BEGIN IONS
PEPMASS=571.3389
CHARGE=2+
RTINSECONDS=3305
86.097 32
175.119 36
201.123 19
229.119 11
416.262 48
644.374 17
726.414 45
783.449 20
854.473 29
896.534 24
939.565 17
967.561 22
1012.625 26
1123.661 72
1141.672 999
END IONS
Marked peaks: 175.119 y1, 416.262 y4, 644.374 y6, 1012.625 y9, 229.119 b2, 726.414 b6, 854.473 b8, 967.561 b9, 896.534 y8-NH3, 201.123 a2, 939.565 a9, 1141.672 precursor, 86.097 L/I immonium
Top hit: EVIRLDGAIR (confidence 0.99)
Formula: C49H88N16O15
Monoisotopic mass: 1140.6615 Da
Cleavages seen: 6 of 9
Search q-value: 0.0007
Order taken from the database: I3-R4, L5-D6, G7-A8

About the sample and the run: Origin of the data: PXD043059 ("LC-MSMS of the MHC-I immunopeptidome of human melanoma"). organism=Homo sapiens. Peptides analyzed as is, no protease digest. Note that the instrument was orbitrap.